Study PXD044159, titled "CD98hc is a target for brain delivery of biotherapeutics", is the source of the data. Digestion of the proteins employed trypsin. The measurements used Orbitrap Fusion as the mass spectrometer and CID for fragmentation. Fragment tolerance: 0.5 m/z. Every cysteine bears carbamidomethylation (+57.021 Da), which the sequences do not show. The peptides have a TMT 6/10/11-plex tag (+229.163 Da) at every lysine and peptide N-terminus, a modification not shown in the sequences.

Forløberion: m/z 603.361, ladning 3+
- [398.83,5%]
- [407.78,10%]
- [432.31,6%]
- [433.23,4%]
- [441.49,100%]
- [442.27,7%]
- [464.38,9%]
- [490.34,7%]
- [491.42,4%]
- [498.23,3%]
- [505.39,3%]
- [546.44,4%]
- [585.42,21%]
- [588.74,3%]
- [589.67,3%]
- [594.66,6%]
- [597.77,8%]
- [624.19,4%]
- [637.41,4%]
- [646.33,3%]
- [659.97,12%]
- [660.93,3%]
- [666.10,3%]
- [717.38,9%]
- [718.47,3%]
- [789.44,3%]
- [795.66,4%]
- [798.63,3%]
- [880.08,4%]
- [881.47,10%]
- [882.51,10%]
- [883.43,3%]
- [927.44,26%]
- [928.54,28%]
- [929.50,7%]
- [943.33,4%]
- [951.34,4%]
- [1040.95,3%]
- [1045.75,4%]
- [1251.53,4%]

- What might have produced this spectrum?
  SITVSPIPFFNK
How sure: very high, 99%

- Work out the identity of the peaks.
  398.83: b6-H2O++ | 407.78: b6++ | 441.49: y5++ | 464.38: b7++ | 490.34: y2 | 546.44: y7++ | 597.77: parent-H2O+++ | 637.41: y3 | 659.97: b10++ | 717.38: b5 | 718.47: b5 isotope | 881.47: y5 | 927.44: b7